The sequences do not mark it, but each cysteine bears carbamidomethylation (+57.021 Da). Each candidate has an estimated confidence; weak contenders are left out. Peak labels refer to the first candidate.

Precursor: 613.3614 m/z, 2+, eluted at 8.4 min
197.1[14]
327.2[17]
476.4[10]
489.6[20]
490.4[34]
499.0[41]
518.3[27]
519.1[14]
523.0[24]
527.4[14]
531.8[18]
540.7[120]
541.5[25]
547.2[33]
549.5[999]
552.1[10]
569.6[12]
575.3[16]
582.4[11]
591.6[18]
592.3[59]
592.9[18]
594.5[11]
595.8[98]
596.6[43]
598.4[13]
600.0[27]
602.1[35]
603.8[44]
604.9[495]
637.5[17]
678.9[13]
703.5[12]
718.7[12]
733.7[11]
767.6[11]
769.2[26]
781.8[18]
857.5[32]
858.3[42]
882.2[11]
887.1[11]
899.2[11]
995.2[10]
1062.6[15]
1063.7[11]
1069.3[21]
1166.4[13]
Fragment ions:
547.2,y5
1069.3,y10
523.0,b5
540.7,b10 2+
Proposed peptide: RGLPVRGQNTK
Conf.: secure, 99%
Chemical formula: C51H92N20O15 | Mass error: +2.6 ppm | Intensity explained: 8% | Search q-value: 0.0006 | Source protein: Small ribosomal subunit protein uS13 (rpsM, A0A2T5IP93) | Residues: 93-103 | Species: Trichococcus patagoniensis | Residues the ladder does not order: G2-V5, G7-T10

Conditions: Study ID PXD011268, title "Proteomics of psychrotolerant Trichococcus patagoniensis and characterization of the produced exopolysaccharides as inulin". The sample was sourced from Trichococcus patagoniensis. Recorded for this sample: strain: DSM 18806T; material: cells; treatment: growth at 30 °C; extract: French press lysate, in-gel tryptic digest; fraction: gel slice d. Proteins were subjected to digestion with trypsin. Fragment spectra were generated by CID and measured on LTQ Orbitrap. The fragment scans are low resolution (about ±0.5 m/z).